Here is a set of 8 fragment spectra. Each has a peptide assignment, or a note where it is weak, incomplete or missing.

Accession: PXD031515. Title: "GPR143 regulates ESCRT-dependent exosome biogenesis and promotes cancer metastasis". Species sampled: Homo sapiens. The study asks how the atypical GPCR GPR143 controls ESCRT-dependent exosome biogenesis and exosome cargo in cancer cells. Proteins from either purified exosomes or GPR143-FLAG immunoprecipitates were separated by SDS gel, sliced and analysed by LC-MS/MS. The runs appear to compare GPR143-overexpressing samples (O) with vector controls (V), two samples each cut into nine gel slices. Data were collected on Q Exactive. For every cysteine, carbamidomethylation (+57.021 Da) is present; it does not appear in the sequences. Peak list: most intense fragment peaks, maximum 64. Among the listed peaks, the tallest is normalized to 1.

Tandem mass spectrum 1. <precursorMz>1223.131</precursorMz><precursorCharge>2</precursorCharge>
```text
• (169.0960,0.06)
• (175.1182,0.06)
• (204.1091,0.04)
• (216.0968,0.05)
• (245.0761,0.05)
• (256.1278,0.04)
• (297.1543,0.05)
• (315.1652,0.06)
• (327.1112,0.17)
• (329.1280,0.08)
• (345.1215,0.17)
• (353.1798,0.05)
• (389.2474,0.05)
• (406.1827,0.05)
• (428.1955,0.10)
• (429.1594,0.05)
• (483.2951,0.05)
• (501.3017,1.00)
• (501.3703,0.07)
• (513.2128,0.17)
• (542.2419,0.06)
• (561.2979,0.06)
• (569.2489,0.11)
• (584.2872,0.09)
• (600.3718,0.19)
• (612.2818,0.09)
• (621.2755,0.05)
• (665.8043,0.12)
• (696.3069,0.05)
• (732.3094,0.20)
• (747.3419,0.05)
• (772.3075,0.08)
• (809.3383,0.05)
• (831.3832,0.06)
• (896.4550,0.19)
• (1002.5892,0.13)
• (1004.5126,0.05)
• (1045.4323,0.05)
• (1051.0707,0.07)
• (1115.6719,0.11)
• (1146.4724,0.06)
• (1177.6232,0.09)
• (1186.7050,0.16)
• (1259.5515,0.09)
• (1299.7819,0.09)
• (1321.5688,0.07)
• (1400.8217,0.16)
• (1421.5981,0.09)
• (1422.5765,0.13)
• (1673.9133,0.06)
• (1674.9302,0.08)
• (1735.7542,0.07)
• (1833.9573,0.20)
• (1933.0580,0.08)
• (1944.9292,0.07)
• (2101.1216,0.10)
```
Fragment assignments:
169.0960: internal PA
256.1278: internal PGT
327.1112: b3-H2O
329.1280: internal CPA
345.1215: b3
428.1955: internal CPAV
483.2951: y5-H2O
501.3017: y5
513.2128: b5
584.2872: a6
600.3718: y6
612.2818: b6
772.3075: b7
1002.5892: y10
1045.4323: b9
1051.0707: y20++
1115.6719: y11
1146.4724: b10
1186.7050: y12
1259.5515: b11
1299.7819: y13
1400.8217: y14
1673.9133: y16
1674.9302: y16 isotope
1833.9573: y17
1933.0580: y18
1944.9292: b18
2101.1216: y20
Assignment: PSCPAVCCLTLALTTSIVPGTVK
Estimated confidence: 99%
Competing matches: none found
Share of listed intensity explained: 65%

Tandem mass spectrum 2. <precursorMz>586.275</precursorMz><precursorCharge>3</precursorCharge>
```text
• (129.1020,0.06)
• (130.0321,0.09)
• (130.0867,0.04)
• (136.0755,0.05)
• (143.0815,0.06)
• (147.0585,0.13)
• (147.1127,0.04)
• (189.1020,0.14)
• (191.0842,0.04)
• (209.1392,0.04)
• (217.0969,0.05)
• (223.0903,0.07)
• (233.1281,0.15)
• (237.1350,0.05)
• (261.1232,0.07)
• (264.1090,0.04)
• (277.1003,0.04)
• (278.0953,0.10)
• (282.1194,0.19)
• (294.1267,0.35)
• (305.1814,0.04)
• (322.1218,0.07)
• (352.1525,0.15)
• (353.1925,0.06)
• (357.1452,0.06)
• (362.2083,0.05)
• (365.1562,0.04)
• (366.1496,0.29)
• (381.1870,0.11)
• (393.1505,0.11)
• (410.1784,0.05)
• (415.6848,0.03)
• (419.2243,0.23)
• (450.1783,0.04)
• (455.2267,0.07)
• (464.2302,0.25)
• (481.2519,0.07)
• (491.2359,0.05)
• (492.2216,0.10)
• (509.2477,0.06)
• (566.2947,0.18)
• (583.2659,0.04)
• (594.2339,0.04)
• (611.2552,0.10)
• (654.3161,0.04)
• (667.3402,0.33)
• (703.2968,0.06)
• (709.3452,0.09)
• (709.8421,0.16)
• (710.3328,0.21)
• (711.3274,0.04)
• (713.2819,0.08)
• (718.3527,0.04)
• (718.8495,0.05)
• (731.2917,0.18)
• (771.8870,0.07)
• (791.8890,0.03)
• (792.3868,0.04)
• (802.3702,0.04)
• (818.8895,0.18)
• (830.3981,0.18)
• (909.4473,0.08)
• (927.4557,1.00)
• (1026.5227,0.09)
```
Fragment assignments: no assignments
Assignment: unidentified

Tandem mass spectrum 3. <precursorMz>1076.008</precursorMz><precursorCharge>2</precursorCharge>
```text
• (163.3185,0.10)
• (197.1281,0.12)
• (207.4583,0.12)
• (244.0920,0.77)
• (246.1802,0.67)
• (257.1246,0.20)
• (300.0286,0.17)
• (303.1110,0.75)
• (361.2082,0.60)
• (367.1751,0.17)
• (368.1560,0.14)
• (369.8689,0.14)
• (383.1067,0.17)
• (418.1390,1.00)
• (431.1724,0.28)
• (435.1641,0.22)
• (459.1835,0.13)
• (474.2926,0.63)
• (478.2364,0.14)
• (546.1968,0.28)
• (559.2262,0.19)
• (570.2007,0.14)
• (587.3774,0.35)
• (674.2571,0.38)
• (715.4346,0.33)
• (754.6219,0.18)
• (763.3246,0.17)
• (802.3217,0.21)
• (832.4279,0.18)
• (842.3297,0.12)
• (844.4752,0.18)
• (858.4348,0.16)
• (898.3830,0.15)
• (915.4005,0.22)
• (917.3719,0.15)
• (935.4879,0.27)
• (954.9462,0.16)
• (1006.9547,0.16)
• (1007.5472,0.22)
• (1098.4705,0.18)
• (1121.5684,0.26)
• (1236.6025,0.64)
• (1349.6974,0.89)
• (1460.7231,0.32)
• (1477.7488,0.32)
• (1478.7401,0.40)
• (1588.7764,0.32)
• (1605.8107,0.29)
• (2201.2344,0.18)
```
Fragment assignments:
246.1802: y2
257.1246: internal QQ
361.2082: y3
418.1390: b3
474.2926: y4
546.1968: b4
587.3774: y5
674.2571: b5
715.4346: y6
802.3217: b6
844.4752: y7
858.4348: y14-H2O++
898.3830: b7-NH3
915.4005: b7
1007.5472: y8
1236.6025: y10
1349.6974: y11
1460.7231: y12-NH3
1477.7488: y12
1478.7401: y12 isotope
1588.7764: y13-NH3
1605.8107: y13
Assignment: [+42.0106]-DQ[+0.9840]MQQQLNDYEQLLDVK
Estimated confidence: 90%
Competing matches: none found
Share of listed intensity explained: 60%

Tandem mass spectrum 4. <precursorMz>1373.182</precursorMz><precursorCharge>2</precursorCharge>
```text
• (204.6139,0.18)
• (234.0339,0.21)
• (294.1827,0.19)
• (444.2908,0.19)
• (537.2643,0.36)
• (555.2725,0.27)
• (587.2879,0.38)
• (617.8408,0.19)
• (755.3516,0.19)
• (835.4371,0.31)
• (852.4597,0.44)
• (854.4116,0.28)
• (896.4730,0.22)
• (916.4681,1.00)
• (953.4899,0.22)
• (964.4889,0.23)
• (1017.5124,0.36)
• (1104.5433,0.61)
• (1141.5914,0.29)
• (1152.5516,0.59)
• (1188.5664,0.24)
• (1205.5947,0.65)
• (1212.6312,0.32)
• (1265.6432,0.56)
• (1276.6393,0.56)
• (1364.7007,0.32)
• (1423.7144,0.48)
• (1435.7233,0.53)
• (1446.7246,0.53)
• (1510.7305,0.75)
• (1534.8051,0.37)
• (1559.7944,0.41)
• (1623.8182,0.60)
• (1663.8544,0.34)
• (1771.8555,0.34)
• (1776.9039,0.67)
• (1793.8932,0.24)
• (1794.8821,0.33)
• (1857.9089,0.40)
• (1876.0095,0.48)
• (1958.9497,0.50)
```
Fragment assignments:
444.2908: y4
587.2879: b5
852.4597: y8-CH4SO
916.4681: y8
1017.5124: y9
1104.5433: y10
1141.5914: y11-CH4SO
1188.5664: y11-NH3
1205.5947: y11
1212.6312: y12-CH4SO
1276.6393: y12
1423.7144: y13
1446.7246: y14-CH4SO
1510.7305: y14
1623.8182: y15
1857.9089: y17
1958.9497: y18
Assignment: GIEWTSLTSFLSFATSTPNNM[+15.9949]GLVR
Estimated confidence: 99%
Competing matches: none found
Share of listed intensity explained: 51%

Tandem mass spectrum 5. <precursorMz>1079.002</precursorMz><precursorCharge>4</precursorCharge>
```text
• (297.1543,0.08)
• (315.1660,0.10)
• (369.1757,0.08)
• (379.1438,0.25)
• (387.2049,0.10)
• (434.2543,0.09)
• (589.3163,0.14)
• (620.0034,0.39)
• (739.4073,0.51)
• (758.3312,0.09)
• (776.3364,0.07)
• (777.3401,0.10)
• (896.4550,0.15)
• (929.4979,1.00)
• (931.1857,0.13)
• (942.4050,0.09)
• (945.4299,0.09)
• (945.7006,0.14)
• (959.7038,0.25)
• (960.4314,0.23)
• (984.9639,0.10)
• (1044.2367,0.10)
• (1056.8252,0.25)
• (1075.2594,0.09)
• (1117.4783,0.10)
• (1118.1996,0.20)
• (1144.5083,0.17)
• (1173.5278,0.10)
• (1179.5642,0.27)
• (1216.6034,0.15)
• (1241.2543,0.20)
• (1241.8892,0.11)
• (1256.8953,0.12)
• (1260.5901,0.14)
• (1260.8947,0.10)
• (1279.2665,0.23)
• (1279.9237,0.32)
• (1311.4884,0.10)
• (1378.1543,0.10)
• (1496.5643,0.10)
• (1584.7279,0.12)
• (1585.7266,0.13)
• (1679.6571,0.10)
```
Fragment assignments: no assignments
Assignment: no peptide assigned

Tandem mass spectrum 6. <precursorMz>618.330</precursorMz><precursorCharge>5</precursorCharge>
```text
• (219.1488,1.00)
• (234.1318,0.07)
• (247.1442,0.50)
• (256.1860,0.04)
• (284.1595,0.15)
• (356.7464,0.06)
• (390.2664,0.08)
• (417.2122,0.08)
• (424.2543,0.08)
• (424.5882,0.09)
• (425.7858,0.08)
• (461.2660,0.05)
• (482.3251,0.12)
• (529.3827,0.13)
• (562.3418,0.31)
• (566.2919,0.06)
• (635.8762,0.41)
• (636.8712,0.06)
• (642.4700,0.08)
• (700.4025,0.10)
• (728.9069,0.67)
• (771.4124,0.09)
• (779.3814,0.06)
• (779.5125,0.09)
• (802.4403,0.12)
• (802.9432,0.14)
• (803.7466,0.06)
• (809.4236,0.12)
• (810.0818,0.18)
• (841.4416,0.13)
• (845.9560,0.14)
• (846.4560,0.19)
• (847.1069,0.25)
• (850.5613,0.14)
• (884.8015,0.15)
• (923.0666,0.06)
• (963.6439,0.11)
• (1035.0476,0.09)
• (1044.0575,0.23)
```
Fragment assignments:
219.1488: a2
247.1442: b2
390.2664: y6++
417.2122: b4-H2O
424.2543: y10+++
424.5882: y10+++ isotope
425.7858: y7++
482.3251: y8++
529.3827: y4
562.3418: y9++
635.8762: y10++
642.4700: y5
700.4025: y11++
728.9069: y12++
802.4403: y13++
802.9432: y13++ isotope
809.4236: y21+++
845.9560: y14++
846.4560: y14++ isotope
847.1069: y22+++
850.5613: y7
884.8015: y23+++
963.6439: y8
1035.0476: y18-H2O++
1044.0575: y18++
Assignment: FVSTLIDSHPDIASFGEFCLAHLLLKR selected as M+1
Estimated confidence: 99%
Competing matches: none found
Share of listed intensity explained: 82%

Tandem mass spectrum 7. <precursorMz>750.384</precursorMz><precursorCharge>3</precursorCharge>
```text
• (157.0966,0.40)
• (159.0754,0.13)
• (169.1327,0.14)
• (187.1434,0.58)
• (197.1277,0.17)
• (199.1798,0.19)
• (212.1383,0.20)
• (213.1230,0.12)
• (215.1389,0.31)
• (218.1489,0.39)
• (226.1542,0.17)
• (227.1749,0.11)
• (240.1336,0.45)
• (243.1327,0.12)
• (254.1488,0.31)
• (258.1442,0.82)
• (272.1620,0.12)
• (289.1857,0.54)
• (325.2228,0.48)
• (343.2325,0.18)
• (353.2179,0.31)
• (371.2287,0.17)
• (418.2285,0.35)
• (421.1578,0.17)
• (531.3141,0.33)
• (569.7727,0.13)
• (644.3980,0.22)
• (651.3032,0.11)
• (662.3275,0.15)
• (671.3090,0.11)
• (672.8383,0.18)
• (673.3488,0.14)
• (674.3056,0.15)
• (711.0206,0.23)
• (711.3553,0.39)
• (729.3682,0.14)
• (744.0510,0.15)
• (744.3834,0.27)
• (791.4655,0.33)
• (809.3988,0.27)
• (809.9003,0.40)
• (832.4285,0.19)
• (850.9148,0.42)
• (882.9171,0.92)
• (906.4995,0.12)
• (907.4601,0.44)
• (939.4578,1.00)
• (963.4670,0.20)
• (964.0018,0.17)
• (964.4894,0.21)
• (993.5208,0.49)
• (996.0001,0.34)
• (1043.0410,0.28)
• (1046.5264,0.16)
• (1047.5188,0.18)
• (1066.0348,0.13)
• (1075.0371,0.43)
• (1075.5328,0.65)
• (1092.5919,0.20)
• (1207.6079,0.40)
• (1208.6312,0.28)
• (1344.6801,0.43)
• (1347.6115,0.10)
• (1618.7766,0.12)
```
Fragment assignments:
157.0966: b2
159.0754: internal GT
187.1434: internal TL-CO
197.1277: internal TL-H2O
199.1798: internal LI-CO
215.1389: internal TL
218.1489: y2
227.1749: internal LI
240.1336: b3-H2O
243.1327: internal LE
258.1442: b3
272.1620: y3-NH3
289.1857: y3
343.2325: a4
353.2179: b4-H2O
371.2287: b4
418.2285: y4
421.1578: internal IM[+15.9949]C
531.3141: y5
569.7727: b10-H2O++
644.3980: y6
672.8383: y12++
673.3488: y12++ isotope
744.0510: p-H2O+++
744.3834: p-H2O+++ isotope
791.4655: y7
809.3988: y14++
809.9003: y14++ isotope
850.9148: y15-CH4SO++
882.9171: y15++
906.4995: y8
907.4601: y16-CH4SO++
939.4578: y16++
964.0018: y17-CH4SO++
964.4894: y17-CH4SO++ isotope
993.5208: y9
996.0001: y17++
1043.0410: y19-CH4SO++
1046.5264: y18++
1066.0348: y19-H2O++
1075.0371: y19++
1075.5328: y19++ isotope
1092.5919: y10
1207.6079: y11
1208.6312: y11 isotope
1344.6801: y12
Assignment: VGTLIM[+15.9949]CLHDVSDFLLEAAK selected as M+1
Estimated confidence: 99%
Competing matches: none found
Share of listed intensity explained: 81%

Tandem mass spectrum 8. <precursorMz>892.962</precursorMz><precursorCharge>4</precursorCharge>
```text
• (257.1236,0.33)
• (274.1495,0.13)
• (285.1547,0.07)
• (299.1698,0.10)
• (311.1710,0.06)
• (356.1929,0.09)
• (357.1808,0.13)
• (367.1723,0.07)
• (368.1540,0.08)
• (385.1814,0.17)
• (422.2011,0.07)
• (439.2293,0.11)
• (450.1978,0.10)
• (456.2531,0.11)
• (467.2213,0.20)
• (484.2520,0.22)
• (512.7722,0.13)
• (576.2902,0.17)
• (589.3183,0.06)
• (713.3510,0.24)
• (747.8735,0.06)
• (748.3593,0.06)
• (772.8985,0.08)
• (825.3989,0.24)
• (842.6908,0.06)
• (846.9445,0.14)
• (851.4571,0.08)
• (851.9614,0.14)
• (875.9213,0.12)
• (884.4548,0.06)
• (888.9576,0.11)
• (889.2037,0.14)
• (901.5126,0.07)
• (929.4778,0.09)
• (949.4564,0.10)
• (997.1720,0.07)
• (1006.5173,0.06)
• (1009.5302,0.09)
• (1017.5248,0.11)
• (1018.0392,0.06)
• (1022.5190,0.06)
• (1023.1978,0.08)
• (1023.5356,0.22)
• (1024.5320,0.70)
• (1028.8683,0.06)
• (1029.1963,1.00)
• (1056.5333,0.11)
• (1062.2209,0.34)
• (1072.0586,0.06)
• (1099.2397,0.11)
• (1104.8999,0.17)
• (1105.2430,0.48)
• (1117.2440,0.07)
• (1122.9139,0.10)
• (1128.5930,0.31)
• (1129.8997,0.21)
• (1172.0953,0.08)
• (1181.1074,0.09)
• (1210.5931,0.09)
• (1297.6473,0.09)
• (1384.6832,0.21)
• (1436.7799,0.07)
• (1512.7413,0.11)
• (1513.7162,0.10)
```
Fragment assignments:
257.1236: b3
299.1698: internal AQV
357.1808: y5++
367.1723: b4-H2O
368.1540: b4-NH3
385.1814: b4
456.2531: a5
467.2213: b5-NH3
484.2520: b5
512.7722: y8++
576.2902: y4
713.3510: y5
747.8735: y12-H2O++
748.3593: y12-NH3++
825.3989: y13++
875.9213: y14++
949.4564: y15++
1006.5173: y8-H2O
1024.5320: y8
1029.1963: y25+++
1056.5333: y17++
1062.2209: y26+++
1104.8999: y27+++
1105.2430: y27+++ isotope
1128.5930: y28+++
1210.5931: y9
1297.6473: y10
1384.6832: y11
1512.7413: y12
Assignment: GQAQVPSFRPYLLTLFTHQSSWPTLHQCIR
Estimated confidence: 99%
Competing matches: none found
Share of listed intensity explained: 65%